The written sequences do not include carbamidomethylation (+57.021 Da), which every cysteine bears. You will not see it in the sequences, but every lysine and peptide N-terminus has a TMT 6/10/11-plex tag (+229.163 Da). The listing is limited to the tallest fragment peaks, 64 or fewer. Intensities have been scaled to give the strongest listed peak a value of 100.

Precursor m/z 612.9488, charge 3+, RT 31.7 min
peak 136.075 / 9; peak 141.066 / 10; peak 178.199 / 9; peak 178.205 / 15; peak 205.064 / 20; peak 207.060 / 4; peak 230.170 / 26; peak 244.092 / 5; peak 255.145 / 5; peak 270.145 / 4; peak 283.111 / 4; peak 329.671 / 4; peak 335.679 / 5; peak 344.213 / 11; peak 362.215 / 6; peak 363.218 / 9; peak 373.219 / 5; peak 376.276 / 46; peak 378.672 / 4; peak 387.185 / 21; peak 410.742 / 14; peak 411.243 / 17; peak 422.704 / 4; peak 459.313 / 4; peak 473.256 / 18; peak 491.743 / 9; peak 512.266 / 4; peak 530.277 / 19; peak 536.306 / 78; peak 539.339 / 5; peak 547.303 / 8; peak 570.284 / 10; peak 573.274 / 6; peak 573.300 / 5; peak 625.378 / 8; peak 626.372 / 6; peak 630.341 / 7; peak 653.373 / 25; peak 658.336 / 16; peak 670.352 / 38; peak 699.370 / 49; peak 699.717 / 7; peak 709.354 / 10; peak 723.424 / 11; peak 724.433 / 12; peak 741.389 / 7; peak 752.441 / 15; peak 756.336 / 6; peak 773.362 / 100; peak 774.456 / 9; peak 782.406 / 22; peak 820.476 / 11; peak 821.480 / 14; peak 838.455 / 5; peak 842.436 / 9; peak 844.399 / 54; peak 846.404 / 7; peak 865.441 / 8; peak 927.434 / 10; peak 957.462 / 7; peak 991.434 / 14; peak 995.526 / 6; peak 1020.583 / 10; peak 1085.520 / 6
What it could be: {"NEGQDAM(+15.99)M(+15.99)YCK": "99%"}
PTMs: oxidation on M7 and oxidation on M8; Elemental formula: C69[13C]8H123N17[15N]2O26S3; Theoretical neutral mass: 1835.8258 Da; Mass error: -0.7 ppm; Intensity explained: 54%; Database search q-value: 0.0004; Source protein: Neuroplastin (Nptn, P97300); Location: 249-259; Observed mass: 1835.825 Da; Order not fixed by the main ion series: none
Fragment ions: 773.36: b5, 536.31: y2, 844.40: b6, 699.37: y3, 376.28: y1, 230.17: intact tag, 782.41: y4-CH4SO, 530.28: b3, 473.26: b2, 658.34: b4, 991.43: b7, 344.21: b1, 927.43: b7-CH4SO, 136.08: Imm-Y, 846.40: y4, 630.34: a4, 756.34: b5-NH3, 244.09: internal QD, 512.27: b3-H2O

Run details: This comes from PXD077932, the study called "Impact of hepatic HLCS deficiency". Sample species: Mus musculus. Digestion was done with trypsin. Peptides were fragmented with HCD and the spectra were recorded on Orbitrap Fusion Lumos.